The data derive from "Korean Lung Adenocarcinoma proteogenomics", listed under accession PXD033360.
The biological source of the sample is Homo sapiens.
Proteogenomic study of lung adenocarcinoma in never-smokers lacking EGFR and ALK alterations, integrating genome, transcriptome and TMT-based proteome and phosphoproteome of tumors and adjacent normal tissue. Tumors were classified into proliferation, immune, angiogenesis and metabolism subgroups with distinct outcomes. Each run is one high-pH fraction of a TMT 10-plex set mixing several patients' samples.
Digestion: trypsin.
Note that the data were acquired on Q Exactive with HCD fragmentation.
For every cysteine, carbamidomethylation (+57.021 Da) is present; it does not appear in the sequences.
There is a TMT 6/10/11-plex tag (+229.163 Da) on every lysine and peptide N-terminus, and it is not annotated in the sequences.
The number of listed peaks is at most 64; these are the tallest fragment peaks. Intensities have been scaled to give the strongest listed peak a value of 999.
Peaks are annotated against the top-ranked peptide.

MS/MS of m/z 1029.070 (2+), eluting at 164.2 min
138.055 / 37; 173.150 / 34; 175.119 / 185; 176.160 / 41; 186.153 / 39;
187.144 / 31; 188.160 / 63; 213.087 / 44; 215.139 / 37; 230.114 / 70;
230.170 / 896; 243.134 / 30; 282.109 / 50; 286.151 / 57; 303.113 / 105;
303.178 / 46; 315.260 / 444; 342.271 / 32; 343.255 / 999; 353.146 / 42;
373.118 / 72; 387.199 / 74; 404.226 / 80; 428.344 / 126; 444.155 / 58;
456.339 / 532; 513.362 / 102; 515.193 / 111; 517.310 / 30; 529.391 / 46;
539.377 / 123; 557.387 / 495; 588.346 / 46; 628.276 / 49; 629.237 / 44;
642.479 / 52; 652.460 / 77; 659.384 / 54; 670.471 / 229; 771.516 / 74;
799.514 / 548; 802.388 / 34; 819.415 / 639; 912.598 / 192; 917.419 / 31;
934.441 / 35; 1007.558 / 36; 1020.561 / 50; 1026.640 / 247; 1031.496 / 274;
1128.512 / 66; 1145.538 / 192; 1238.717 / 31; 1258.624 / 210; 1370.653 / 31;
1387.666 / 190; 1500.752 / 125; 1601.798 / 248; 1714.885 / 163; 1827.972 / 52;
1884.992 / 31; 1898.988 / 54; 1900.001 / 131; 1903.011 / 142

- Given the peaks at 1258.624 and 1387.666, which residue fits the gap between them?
  Difference 129.042, in line with glutamate (E) (residue mass 129.043).

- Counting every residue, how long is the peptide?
  The peptide has 16 residues.

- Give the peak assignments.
  175.12 y1 +R, 303.18 y2 +Q, 404.23 y3 +T, 517.31 y4 +I, 588.35 y5 +A, 659.38 y6 +A, 819.42 y7 +C, 934.44 y8 +D, 1031.50 y9 +P, 1145.54 y10 +N, 1258.62 y11 +I, 1387.67 y12 +E, 1500.75 y13 +I, 1601.80 y14 +T, 1714.89 y15 +I, 343.26 b1 +L, 456.34 b2 +I, 557.39 b3 +T, 670.47 b4 +I, 799.51 b5 +E, 912.60 b6 +I, 1026.64 b7 +N, 1238.72 b9 +PD, 286.15 y2-NH3, 387.20 y3-NH3, 802.39 y7-NH3, 917.42 y8-NH3, 1128.51 y10-NH3, 539.38 b3-H2O, 652.46 b4-H2O, 315.26 a1, 428.34 a2, 529.39 a3, 642.48 a4, 771.52 a5, 1020.56 parent-NH3++, 187.14 int(IT-CO), 213.09 int(PD), 215.14 int(IT), 230.11 int(TQ), 243.13 int(IE), 303.11 int(CAA), 373.12 int(PDC), 444.16 int(PDCA), 515.19 int(PDCAA), 628.28 int(PDCAAI), 230.17 cleaved tag

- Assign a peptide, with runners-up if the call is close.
  LITIEINPDCAAITQR
Confidence: 0.99

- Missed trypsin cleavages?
  Missed sites: 0.

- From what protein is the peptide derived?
  Catechol O-methyltransferase (COMT, P21964), residues 136 to 151.

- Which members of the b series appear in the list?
  b1, b2, b3, b4, b5, b6, b7 and b9.

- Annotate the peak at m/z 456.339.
  The ion observed at m/z 456.339 is b2. It represents the first 2 residues (LI), charge 1+.